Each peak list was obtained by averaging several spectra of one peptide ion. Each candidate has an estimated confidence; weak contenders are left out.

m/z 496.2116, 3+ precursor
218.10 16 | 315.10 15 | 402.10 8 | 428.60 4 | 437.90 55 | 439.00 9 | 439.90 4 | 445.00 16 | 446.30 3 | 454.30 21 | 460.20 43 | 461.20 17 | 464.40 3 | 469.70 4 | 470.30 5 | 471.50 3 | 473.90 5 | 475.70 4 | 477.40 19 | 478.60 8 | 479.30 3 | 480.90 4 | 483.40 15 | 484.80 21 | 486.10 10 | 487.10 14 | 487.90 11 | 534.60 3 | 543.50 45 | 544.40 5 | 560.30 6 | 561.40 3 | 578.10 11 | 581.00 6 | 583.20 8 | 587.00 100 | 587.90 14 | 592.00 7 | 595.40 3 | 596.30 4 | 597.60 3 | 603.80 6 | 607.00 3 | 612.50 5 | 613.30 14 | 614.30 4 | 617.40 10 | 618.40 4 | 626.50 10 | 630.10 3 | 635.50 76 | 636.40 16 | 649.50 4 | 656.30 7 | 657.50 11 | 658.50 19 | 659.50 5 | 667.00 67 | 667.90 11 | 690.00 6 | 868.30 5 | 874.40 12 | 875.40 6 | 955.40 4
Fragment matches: y2+ at 218.10; y4+ at 470.30; y5+ at 617.40; y7+ at 874.40; y7++ at 437.90; y9++ at 543.50; y10++ at 587.00; y11++ at 667.00; y11+++ at 445.00; y12+++ at 477.40; b3+ at 315.10; b4+ at 402.10; b6+ at 613.30; b11++ at 635.50; b11-H2O++ at 626.50; b10++ or y10-H2O++ at 578.10; b6+ iso1 at 614.30; y5+ iso1 at 618.40; y7+ iso1 at 875.40
Possible peptides:
* GPC(+57.02)SPNPC(+57.02)FHDAK 99%
Chemical formula: C62H91N19O20S2
Monoisotopic mass: 1485.6129 Da
Protein: Lactadherin (Mfge8, P70490)
Stretches of unproven order: P5-N6, P7-C8, H10-D11, A12-K13

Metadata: Species: Rattus norvegicus. Fragmentation was done with CID. Fragment masses are of low resolution, good to about 0.5 m/z.